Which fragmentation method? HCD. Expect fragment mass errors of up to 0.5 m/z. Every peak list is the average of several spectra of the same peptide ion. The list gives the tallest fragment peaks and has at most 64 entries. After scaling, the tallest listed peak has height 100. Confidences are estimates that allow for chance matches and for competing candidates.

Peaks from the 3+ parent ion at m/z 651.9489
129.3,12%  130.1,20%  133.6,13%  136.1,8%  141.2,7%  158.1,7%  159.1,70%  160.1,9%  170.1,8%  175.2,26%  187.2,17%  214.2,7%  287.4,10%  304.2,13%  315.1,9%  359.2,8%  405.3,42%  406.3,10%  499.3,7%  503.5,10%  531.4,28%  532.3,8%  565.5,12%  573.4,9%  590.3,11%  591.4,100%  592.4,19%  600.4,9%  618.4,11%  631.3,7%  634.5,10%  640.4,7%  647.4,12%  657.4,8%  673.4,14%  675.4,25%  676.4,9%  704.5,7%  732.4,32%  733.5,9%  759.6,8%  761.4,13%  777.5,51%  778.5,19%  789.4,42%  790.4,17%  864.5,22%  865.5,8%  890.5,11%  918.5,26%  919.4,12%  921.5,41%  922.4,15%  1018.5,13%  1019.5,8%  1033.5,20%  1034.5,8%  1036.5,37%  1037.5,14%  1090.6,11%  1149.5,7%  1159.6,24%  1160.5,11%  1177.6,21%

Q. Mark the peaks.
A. 175.2 -> y1+ | 304.2 -> y2+ | 405.3 -> y3+ | 591.4 -> y4+ | 777.5 -> y5+ | 864.5 -> y6+ | 921.5 -> y7+ | 1036.5 -> y8+ | 640.4 -> y11++ | 214.2 -> b2+ | 315.1 -> b3+ | 531.4 -> b5+ | 618.4 -> b6+ | 675.4 -> b7+ | 732.4 -> b8+ | 789.4 -> b9+ | 918.5 -> b10+ | 1033.5 -> b11+ | 1090.6 -> b12+ | 1177.6 -> b13+ | 573.4 -> y4-H2O+ | 759.6 -> y5-H2O+ | 1018.5 -> y8-H2O+ | 631.3 -> y11-H2O++ | 600.4 -> b6-H2O+ | 657.4 -> b7-H2O+ | 1159.6 -> b13-H2O+ | 673.4 -> b14-H2O++ | 647.4 -> a7+ | 1149.5 -> a13+ | 890.5 -> b17++ or y17-H2O++ | 159.1 -> Imm-W | 406.3 -> y3+ 13C | 532.3 -> b5+ 13C | 592.4 -> y4+ 13C | 676.4 -> b7+ 13C | 733.5 -> b8+ 13C | 778.5 -> y5+ 13C | 790.4 -> b9+ 13C | 865.5 -> y6+ 13C | 919.4 -> b10+ 13C | 922.4 -> y7+ 13C | 1034.5 -> b11+ 13C | 1037.5 -> y8+ 13C | 1160.5 -> b13-H2O+ 13C

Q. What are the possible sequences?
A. {"RGTSESGGGEDGSWWTER": 0.99}

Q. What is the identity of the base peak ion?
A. Assignment for m/z 591.4: y4+, i.e. the last 4 residues (WTER), charge 1+.

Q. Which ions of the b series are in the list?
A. b2, b3, b5, b6, b7, b8, b9, b10, b11, b12 and b13.

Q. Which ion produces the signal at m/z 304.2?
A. The identity of the m/z 304.2 peak is y2+: the last 2 residues (ER), charge 1+.